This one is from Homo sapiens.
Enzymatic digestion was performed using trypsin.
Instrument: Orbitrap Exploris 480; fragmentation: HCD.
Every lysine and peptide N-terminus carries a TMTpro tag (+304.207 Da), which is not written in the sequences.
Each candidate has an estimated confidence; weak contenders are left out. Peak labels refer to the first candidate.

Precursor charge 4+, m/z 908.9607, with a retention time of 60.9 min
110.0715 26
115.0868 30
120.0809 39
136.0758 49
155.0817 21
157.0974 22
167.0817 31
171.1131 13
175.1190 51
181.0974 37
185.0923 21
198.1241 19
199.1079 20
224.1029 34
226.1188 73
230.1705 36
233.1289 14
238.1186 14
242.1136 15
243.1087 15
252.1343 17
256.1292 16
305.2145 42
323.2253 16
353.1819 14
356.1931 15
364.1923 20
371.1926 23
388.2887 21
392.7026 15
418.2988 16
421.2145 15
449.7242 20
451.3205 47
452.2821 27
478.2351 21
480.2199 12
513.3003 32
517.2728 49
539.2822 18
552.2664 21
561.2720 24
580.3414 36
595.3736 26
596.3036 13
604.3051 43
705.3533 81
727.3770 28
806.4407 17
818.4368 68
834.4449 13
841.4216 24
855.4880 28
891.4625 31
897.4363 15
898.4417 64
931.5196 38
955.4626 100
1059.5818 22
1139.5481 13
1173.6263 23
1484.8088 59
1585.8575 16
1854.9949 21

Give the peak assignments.
175.1190 y(1) +R, 517.2728 y(5), 604.3051 y(6) +S, 705.3533 y(7) +T, 353.1819 y(7)++, 818.4368 y(8) +L, 931.5196 y(9) +L, 1059.5818 y(10) +Q, 1173.6263 y(11) +N, 1484.8088 y(14) +PTL, 1585.8575 y(15) +T, 1854.9949 y(18) +PTA, 452.2821 b(1) +F, 580.3414 b(3) +GA, 727.3770 b(4) +M[Oxidation], 841.4216 b(6) +GG, 898.4417 b(7) +G, 955.4626 b(8) +G, 1139.5481 b(10) +PS, 834.4449 b(7)-CH4SO, 891.4625 b(8)-CH4SO, 155.0817 int GP, 157.0974 int PS-CO, 167.0817 int PS-H2O, 171.1131 int TP-CO, 181.0974 int TP-H2O, 185.0923 int PS, 198.1241 int PQ-CO, 199.1079 int TP, 224.1029 int GPS-H2O, 226.1188 int PQ, 238.1186 int PSA-H2O, 242.1136 int GPS, 243.1087 int NQ, 256.1292 int PSA, 356.1931 int LNQ, 371.1926 int PTAT, 596.3036 int PQPTAT, 120.0809 immonium F, 305.2145 whole tag

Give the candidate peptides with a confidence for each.
FGAM[Oxidation]GGGGPSAAGGGTPQPTATPTLNQLLTSPSSAR (confidence 0.99)